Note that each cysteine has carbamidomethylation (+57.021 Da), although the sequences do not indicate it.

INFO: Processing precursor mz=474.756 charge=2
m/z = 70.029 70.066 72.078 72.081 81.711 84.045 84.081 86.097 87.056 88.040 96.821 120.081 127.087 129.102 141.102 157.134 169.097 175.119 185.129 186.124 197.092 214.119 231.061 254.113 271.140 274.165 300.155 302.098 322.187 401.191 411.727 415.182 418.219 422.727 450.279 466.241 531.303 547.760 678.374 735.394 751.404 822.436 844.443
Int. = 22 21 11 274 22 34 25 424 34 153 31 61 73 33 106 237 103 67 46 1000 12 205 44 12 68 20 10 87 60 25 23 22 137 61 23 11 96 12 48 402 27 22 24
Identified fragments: 175.119 [y1 +R], 418.219 [y3 +GW], 531.303 [y4 +I], 678.374 [y5 +F], 735.394 [y6 +G], 214.119 [b2 +NV], 271.140 [b3 +G], 401.191 [y3-NH3], 197.092 [b2-NH3], 254.113 [b3-NH3], 87.056 [a1], 186.124 [a2], 466.241 [precursor-NH3++], 72.081 [Imm-V], 86.097 [Imm-L/I], 120.081 [Imm-F]
Best hit: NVGFIGWR
Assignment confidence: 99%
Chemical formula: C45H65N13O10
Bond coverage: 5 of 7
Observed mass: 947.497 Da
Stretches of unproven order: N1-V2, G6-W7
Probably co-isolated: ALDDAIASVDKFR [z=3] - 185.129 [b2], 300.155 [b3], 322.187 [y2], 415.182 [b4], 450.279 [y3], 751.404 [y6]

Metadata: This one is from Escherichia coli. Sample conditions: strain: K-12; material: cell pellet; medium: M9 minimal medium with glucose. Proteolytic enzyme: trypsin. Mass spectrometer: Q Exactive Plus. Fragmentation method: HCD.